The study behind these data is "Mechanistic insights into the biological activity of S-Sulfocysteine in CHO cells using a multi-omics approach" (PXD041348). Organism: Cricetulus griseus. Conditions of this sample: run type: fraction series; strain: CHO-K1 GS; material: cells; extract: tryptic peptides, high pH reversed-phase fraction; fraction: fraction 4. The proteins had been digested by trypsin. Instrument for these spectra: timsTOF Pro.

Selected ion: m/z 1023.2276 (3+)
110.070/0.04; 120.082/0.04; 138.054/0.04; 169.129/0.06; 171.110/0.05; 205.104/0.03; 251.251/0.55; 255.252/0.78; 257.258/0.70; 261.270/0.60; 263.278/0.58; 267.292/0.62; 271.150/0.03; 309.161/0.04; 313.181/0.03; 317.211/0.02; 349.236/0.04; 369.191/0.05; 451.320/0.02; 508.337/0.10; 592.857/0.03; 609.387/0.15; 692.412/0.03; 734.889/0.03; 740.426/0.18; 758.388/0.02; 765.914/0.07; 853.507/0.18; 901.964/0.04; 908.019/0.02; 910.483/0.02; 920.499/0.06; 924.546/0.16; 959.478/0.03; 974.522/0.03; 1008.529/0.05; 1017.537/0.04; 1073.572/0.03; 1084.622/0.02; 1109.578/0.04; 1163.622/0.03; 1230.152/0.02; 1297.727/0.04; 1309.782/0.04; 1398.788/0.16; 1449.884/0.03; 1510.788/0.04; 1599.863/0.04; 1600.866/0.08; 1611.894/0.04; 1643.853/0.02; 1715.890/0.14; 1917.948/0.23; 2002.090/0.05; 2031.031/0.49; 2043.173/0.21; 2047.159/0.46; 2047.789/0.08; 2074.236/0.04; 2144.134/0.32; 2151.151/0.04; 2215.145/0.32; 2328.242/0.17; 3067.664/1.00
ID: [TMTpro]-K[TMTpro]ADC[Carbamidomethyl]TITMADSDLLALMTGK[TMTpro] - 0.99
Mods: a TMTpro tag on the N-terminus, a TMTpro tag on K1, carbamidomethylation on C4 and a TMTpro tag on K20
Formula: C113[13C]21H230N26[15N]6O41S3
Calculated mass: 3066.6585 Da
Intensity explained: 40%
Bonds covered: 13 of 19
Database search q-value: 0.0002
Source protein: Sterol carrier protein 2 (Scp2, G3GW11)
Order not shown by the fragments: K1-I6, M8-A9
Peaks accounted for: 451.320: y1; 508.337: y2; 609.387: y3; 740.426: y4; 853.507: y5; 901.964: b11++; 924.546: y6; 959.478: b12++; 1017.537: prec-NH3+++; 1230.152: b17++; 1297.727: b6; 1398.788: b7; 1600.866: b9; 1715.890: b10; 1917.948: b12; 2031.031: b13; 2144.134: b14; 2215.145: b15; 2328.242: b16; 3067.664: prec